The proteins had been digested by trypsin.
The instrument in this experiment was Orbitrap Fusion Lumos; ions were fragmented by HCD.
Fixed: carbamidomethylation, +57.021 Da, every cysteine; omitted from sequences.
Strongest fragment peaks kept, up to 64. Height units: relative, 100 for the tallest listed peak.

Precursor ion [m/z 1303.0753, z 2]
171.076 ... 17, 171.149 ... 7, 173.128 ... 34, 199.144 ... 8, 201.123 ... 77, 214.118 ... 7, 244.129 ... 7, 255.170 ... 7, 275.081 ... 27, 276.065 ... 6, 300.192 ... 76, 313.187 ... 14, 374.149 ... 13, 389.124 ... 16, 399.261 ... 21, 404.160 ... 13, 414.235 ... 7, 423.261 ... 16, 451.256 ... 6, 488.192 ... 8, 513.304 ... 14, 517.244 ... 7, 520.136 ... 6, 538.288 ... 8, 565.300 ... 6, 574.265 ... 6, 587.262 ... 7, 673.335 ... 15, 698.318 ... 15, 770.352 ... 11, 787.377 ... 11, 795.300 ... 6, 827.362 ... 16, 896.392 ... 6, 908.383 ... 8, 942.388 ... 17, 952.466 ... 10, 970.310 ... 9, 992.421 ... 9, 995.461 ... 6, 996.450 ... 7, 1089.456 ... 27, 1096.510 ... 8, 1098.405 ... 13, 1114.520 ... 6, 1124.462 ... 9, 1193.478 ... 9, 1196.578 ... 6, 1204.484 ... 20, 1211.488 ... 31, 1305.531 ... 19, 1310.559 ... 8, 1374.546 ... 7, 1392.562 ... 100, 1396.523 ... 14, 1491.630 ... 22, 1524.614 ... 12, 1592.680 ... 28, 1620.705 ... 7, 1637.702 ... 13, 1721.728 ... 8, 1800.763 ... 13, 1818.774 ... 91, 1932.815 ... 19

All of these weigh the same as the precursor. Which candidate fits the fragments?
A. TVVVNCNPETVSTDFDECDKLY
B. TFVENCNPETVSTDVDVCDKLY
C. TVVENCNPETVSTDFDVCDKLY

(A)

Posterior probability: 0.99
Fragment ions: 423.261: y(3); 538.288: y(4); 698.318: y(5); 827.362: y(6); 942.388: y(7); 1089.456: y(8); 1204.484: y(9); 1305.531: y(10); 1392.562: y(11); 1491.630: y(12); 1592.680: y(13); 1721.728: y(14); 1818.774: y(15); 1932.815: y(16); 201.123: b(2); 300.192: b(3); 399.261: b(4); 513.304: b(5); 673.335: b(6); 787.377: b(7); 1114.520: b(10); 1374.546: y(11)-H2O; 1800.763: y(15)-H2O; 770.352: b(7)-NH3; 995.461: b(9)-H2O; 996.450: b(9)-NH3; 1096.510: b(10)-H2O; 173.128: a(2); 171.149: int VV-CO; 199.144: int VV; 214.118: int VN; 244.129: int DK; 275.081: int NC; 276.065: int CD; 313.187: int VVN; 374.149: int VNC; 389.124: int NCN; 404.160: int CDK; 488.192: int VNCN; 517.244: int CDKL; 520.136: int DECD